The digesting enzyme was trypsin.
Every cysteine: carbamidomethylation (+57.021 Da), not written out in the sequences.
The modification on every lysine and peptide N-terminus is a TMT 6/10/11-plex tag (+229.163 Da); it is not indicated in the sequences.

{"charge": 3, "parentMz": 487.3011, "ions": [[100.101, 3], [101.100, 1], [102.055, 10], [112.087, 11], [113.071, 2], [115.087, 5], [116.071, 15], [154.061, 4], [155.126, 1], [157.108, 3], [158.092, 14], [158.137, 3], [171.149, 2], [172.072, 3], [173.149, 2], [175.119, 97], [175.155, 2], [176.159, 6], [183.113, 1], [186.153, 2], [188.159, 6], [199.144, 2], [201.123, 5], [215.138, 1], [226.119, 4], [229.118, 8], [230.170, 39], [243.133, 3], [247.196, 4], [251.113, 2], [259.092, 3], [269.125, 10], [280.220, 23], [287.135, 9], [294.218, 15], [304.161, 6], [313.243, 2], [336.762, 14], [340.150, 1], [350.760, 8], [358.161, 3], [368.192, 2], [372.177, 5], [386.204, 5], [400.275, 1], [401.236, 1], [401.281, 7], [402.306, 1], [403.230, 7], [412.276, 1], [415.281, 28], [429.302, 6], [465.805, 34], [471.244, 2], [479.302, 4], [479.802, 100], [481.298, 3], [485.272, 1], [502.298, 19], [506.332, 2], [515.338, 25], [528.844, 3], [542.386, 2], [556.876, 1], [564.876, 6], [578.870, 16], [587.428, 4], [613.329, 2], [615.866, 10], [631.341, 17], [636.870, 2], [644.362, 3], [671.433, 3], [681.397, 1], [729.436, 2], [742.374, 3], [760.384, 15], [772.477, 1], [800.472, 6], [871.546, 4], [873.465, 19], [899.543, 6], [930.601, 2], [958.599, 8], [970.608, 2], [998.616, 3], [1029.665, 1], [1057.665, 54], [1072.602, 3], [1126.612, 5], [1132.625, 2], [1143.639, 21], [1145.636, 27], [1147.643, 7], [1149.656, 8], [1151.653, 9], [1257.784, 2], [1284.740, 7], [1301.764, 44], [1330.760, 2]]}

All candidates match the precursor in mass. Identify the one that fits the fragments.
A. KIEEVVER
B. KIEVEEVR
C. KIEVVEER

Select A (KIEEVVER). The number of matched b and y ions is 15 for A, 10 for B and 10 for C.

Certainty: 99%
Labelled peaks:
479.802	b4(2+)
175.119	y1
1057.665	b5
230.170	tag ion
415.281	b3(2+)
502.298	y4
873.465	y7
631.341	y5
578.870	b6(2+)
294.218	b1(2+)
760.384	y6
158.092	y1-NH3
112.087	immonium R-NH3
102.055	immonium E
287.135	y2-NH3
958.599	b4
350.760	b2(2+)
229.118	int EV
403.230	y3
304.161	y2
201.123	int EV-CO
372.177	int IEE
386.204	y3-NH3
587.428	b1
243.133	int IE
358.161	int EEV
157.108	y1-H2O
259.092	int EE
742.374	y6-H2O
481.298	precursor-H2O(3+)
171.149	int VV-CO
199.144	int VV
613.329	y5-H2O
471.244	int IEEV
930.601	a4
215.138	int IE-CO
340.150	int EEV-H2O
485.272	y4-NH3
1029.665	a5